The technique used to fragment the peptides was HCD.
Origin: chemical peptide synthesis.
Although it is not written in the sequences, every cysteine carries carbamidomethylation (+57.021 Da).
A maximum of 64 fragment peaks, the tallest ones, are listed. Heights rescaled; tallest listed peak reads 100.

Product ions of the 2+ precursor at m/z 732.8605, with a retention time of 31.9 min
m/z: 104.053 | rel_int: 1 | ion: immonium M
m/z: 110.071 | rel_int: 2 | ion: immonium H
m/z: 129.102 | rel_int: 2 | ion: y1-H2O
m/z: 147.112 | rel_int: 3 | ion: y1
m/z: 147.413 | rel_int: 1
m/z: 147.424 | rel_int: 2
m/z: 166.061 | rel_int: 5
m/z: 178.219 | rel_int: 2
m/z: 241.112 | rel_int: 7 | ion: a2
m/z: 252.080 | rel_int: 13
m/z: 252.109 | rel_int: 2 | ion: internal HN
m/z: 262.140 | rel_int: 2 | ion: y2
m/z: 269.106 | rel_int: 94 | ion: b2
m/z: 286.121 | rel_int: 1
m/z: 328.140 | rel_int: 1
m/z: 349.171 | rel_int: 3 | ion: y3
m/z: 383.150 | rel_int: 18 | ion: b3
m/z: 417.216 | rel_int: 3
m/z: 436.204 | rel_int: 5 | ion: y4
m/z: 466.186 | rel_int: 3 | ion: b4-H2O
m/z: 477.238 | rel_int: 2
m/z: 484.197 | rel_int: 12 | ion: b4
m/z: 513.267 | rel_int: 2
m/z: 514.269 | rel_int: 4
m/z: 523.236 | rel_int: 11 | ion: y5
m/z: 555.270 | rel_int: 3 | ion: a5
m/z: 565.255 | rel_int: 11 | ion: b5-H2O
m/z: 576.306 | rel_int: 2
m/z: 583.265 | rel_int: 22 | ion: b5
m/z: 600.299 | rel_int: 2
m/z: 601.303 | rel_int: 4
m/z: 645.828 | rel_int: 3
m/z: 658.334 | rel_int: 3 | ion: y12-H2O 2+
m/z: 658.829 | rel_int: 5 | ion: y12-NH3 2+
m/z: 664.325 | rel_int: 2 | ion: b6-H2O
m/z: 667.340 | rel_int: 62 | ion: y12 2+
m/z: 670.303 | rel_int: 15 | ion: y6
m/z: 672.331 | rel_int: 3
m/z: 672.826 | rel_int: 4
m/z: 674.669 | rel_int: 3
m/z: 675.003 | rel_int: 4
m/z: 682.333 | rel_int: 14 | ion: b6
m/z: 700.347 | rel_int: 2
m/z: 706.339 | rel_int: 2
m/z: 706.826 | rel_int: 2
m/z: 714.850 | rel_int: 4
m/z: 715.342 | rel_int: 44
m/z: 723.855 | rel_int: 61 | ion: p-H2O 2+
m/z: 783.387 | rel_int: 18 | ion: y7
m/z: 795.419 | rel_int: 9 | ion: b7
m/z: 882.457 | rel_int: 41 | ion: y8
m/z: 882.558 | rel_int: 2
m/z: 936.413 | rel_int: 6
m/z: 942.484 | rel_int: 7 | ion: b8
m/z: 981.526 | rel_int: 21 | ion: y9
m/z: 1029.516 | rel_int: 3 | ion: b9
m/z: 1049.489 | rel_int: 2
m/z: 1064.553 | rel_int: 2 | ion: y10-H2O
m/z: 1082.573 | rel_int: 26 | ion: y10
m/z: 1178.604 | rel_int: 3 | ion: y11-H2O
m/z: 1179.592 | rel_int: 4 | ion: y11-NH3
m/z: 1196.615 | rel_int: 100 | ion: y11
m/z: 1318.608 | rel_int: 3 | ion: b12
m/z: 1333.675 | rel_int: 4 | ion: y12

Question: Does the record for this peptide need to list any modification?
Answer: The answer is no.

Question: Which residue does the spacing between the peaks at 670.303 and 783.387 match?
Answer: It works out to 113.084, which fits leucine or isoleucine (L/I) (residue mass 113.084).

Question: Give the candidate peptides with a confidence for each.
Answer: MHNTVVLFSSSDK, probability 0.99

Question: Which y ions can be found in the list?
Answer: y1, y2, y3, y4, y5, y6, y7, y8, y9, y10, y11 and y12.

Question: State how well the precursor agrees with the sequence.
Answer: Error -1.0 ppm vs. calculated m/z 732.8612.

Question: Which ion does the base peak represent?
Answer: The peak at m/z 1196.615 comes from y11, that is, the last 11 residues (NTVVLFSSSDK), charge 1+.

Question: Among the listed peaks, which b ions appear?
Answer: b2, b3, b4, b5, b6, b7, b8, b9 and b12.